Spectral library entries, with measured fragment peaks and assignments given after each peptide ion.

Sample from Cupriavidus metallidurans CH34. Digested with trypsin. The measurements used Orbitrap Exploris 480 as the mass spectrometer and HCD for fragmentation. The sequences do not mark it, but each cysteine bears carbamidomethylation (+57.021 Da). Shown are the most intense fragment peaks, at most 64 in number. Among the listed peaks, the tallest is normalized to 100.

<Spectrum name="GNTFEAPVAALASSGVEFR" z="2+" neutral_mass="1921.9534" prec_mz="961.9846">
<MZ>1303.697 1374.738 1107.580 1036.540 852.418 1503.785 965.504 273.119 322.187 781.383 255.108 169.097 175.119 268.166 221.128 249.124 172.072 169.134 339.202 603.244 853.433 1206.642 602.256 575.250 277.119 746.387 694.354 1285.681 374.184 402.176 326.146 357.152 348.157 531.226 378.166 211.143 557.235 183.150 607.314 197.128 1650.848 403.163 455.190 474.197 446.204 360.157 315.203 451.231 437.175 375.168 244.164 1093.547 980.464 216.097 911.438 371.191 299.133 159.091 238.083 514.195 331.143 384.157 1384.635 1480.711</MZ>
<RelativeIntensity>100.0 25.9 19.7 17.1 15.3 13.7 13.5 11.0 10.4 10.1 9.8 8.2 7.8 7.3 6.9 6.9 6.9 6.4 5.4 5.3 5.2 5.1 5.0 4.5 4.3 3.9 3.9 3.8 3.4 3.3 3.3 3.2 3.2 3.1 3.1 3.1 3.0 3.0 2.9 2.9 2.9 2.9 2.8 2.8 2.8 2.7 2.7 2.7 2.6 2.5 2.5 2.5 2.4 2.4 2.3 2.2 2.2 2.2 2.1 2.0 2.0 2.0 2.0 2.0</RelativeIntensity>
<annotation>"y(13)" "y(14)" "y(11)" "y(10)" "y(8)" "y(15)" "y(9)" "b(3)" "y(2)" "y(7)" "b(3)-H2O" "internal AP" "y(1)" "internal APV" "internal TF-CO" "internal TF" "b(2)" "internal PV-CO" "internal APVA" "b(6)-NH3" "" "y(12)" "b(6)-H2O" "" "internal FE" "" "y(6)" "y(13)-H2O" "" "b(4)-H2O" "" "" "internal FEA" "" "internal TFE" "" "" "" "y(5)" "internal PV" "y(16)" "b(4)-NH3" "" "" "" "internal TFE-H2O" "" "y(3)" "" "" "" "" "" "internal NT" "" "" "" "" "" "" "" "" "" ""</annotation>
</Spectrum>
Match probability: 99%

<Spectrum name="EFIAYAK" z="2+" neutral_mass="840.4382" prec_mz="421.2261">
<MZ>452.250 218.150 231.113 120.081 147.113 381.213 249.123 144.081 129.102 565.334 235.107 136.075 207.113 130.086 372.191 102.055 185.128 200.139 348.191 186.091 259.107 277.118 344.196 157.134 306.144 233.165 554.261 182.059 171.092 175.119 592.245 204.101 262.140 745.389 712.405 512.320 170.060 101.107 261.160 362.162 201.123 332.198 591.247 553.264 203.118 443.230 283.172 303.172 104.053 419.233 391.233 239.082 130.066 89.071 181.097 417.214 302.112 207.137 430.239 136.088 218.127 615.361 235.137 159.092</MZ>
<RelativeIntensity>100.0 89.6 72.2 65.7 63.3 51.3 50.6 49.8 39.9 37.4 28.8 26.6 24.7 23.8 17.6 16.3 13.2 13.1 12.2 10.6 10.1 9.0 8.1 7.2 7.0 5.7 5.6 5.1 4.2 4.2 4.1 3.9 3.6 3.5 3.5 3.4 3.3 2.8 2.6 2.5 2.5 2.4 2.4 2.4 2.4 2.4 2.4 2.2 2.2 2.0 2.0 1.9 1.9 1.9 1.9 1.7 1.6 1.6 1.6 1.5 1.5 1.5 1.5 1.4</RelativeIntensity>
<annotation>"y(4)" "y(2)" "" "imm(F)" "y(1)" "y(3)" "a(2)" "" "y(1)-H2O" "y(5)" "internal AY" "imm(Y)" "internal AY-CO" "y(1)-NH3" "b(3)-H2O" "a(1)" "internal IA" "y(2)-H2O" "y(6)-NH3(2+)" "" "b(2)-H2O" "b(2)" "" "internal IA-CO" "internal AYA" "internal FI-CO" "" "" "" "" "" "" "" "" "y(6)" "" "" "imm(K)" "internal FI" "" "y(2)-NH3" "internal FIA" "" "" "" "b(4)-H2O" "y(5)(2+)" "" "" "" "" "" "" "" "" "" "" "" "" "" "" "" "" ""</annotation>
</Spectrum>
Match probability: 99%

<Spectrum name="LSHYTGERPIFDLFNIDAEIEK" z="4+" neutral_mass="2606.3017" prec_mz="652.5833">
<MZ>708.848 704.345 765.393 338.182 589.320 608.790 1079.511 817.428 916.457 316.112 931.470 201.123 276.154 389.239 258.144 320.172 200.139 1416.691 577.800 429.196 501.245 301.129 262.119 473.249 815.401 751.394 187.071 665.329 1417.671 1029.539 699.844 643.300 518.285 225.097 1192.614 201.089 229.118 700.336 914.449 896.448 330.181 215.139 240.134 273.134 302.161 838.926 599.786 699.447 1061.512 895.950 1103.608 228.135 1529.777 543.241 529.311 243.133 1290.646 621.270 1193.601 183.149 603.303 827.414 675.360 211.144</MZ>
<RelativeIntensity>100.0 65.7 37.7 35.0 33.6 32.8 30.3 27.2 26.7 23.7 21.6 18.8 16.5 16.2 15.8 15.7 13.9 13.8 13.4 12.2 11.6 11.4 11.3 11.3 11.1 10.7 10.6 10.1 10.0 9.8 9.3 9.3 8.5 8.5 7.9 7.8 7.8 7.8 7.0 6.9 6.8 6.6 6.5 6.4 6.3 6.2 6.1 6.0 6.0 5.6 5.6 5.5 5.4 5.3 5.2 5.1 5.1 5.1 5.0 5.0 4.9 4.8 4.7 4.7</RelativeIntensity>
<annotation>"b(12)(2+)" "y(6)" "b(13)(2+)" "b(3)" "y(5)" "" "" "y(7)" "" "internal DAE" "y(8)" "b(2)" "y(2)" "y(3)" "y(2)-H2O" "b(3)-H2O" "internal NI-CO" "b(12)" "b(10)(2+)" "internal IDAE" "b(4)" "internal HY" "internal FN" "a(4)" "" "" "internal GE" "" "" "" "b(12)-H2O(2+)" "" "y(4)" "internal SH" "" "internal AE" "internal DL" "b(12)-NH3(2+)" "y(8)-NH3" "b(15)(2+) M+1" "" "internal EI-CO" "" "internal HY-CO" "" "b(14)(2+)" "" "" "y(9)-NH3" "b(15)(2+)" "" "internal NI" "b(13)" "" "" "internal EI" "" "" "" "internal PI-CO" "" "" "" "internal PI"</annotation>
</Spectrum>
Match probability: 99%

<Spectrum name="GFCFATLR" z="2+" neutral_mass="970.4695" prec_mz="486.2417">
<MZ>120.081 177.102 133.043 767.386 607.356 175.119 460.288 679.341 836.391 550.298 280.110 267.116 389.251 129.102 826.403 203.118 205.097 403.231 455.228 147.113 102.055 185.165 661.330 260.196 197.128 646.336 104.053 158.094 201.087 418.701 231.113 365.128 288.203 295.112 175.087 273.119 274.118 187.144 308.107 213.160 271.177 263.085 379.143 329.148 277.118 290.148 360.155 750.369 130.086 201.123 676.382 171.114 332.160 375.191 287.105 186.090 242.150 320.159 590.325 424.153 173.092 372.225 215.137 112.087</MZ>
<RelativeIntensity>100.0 86.0 71.5 62.8 59.7 58.1 46.8 35.4 34.6 33.3 26.4 20.3 18.4 17.9 17.5 14.7 14.4 13.8 12.6 12.2 10.4 10.0 9.7 9.3 9.3 9.2 9.0 8.7 8.5 8.2 8.2 8.1 7.6 7.2 7.0 6.8 6.5 6.4 6.3 6.1 6.0 6.0 5.9 5.8 5.8 5.6 5.5 5.3 5.2 5.1 4.8 4.7 4.4 4.4 4.3 4.2 4.0 4.0 3.9 3.9 3.9 3.6 3.5 3.4</RelativeIntensity>
<annotation>"imm(F)" "a(2)" "imm(C(cam))" "y(6)" "y(5)" "y(1)" "y(4)" "" "" "" "internal FC-CO" "" "y(3)" "" "" "" "b(2)" "" "" "" "" "" "" "" "internal TL-H2O" "" "" "y(1)-NH3" "" "" "" "b(3)" "y(2)" "" "" "" "" "internal TL-CO" "internal FC" "" "y(2)-NH3" "" "internal CFA" "" "" "" "" "" "" "" "" "" "" "y(6)-H2O(2+)" "" "" "" "internal FAT" "y(5)-NH3" "" "internal AT" "y(3)-NH3" "internal TL" "imm(R-NH3)"</annotation>
</Spectrum>
Match probability: 99%